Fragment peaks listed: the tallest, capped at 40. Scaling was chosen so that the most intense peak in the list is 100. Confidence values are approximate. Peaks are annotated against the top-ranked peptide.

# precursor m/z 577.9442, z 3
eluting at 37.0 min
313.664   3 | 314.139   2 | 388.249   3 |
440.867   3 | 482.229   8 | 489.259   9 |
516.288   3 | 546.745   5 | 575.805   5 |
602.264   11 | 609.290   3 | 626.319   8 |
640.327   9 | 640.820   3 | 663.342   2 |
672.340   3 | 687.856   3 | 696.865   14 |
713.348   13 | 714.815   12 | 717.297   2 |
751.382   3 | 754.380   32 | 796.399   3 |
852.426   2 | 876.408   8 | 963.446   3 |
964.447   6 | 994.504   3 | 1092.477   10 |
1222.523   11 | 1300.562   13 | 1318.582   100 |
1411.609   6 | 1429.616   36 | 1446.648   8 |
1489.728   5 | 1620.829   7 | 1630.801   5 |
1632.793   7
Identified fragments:
489.259 → y3
626.319 → y4
313.664 → y4 2+
713.348 → y5
876.408 → y6
963.446 → y7
482.229 → y7 2+
1092.477 → y8
546.745 → y8 2+
1318.582 → y10
1446.648 → y11
640.327 → b6
1429.616 → b12
609.290 → y4-NH3
602.264 → y9-H2O 2+
1300.562 → y10-H2O
714.815 → y11-H2O 2+
1411.609 → b12-H2O
First choice: VSVQPEESYSHWQR
Confidence: secure, 99%
Molecular formula: C76H110N22O25
Error: +5.5 ppm
Share of listed intensity explained: 68%
Backbone bonds with an ion: 9 of 13
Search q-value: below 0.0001
Protein match: Sulfite oxidase, mitochondrial (SUOX, P51687)
Taxon: Homo sapiens
Observed mass: 1730.811 Da
Order not shown by the fragments: V1-V3, P5-E6, Q13-R14

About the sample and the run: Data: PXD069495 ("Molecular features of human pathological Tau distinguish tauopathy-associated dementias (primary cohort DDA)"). The analysed material came from Homo sapiens. Cortex homogenised, sarkosyl-insoluble fraction isolated by ultracentrifugation, FASP trypsin digestion with acrylamide alkylation, C18 desalting; nanoElute C18 90 min gradient on timsTOF Pro in DDA-PASEF mode. Sample details: material: cerebral cortex; clinical group: chronic traumatic encephalopathy; extract: sarkosyl-insoluble fraction. Peptides were generated by digestion with trypsin. MS/MS acquired on timsTOF Pro.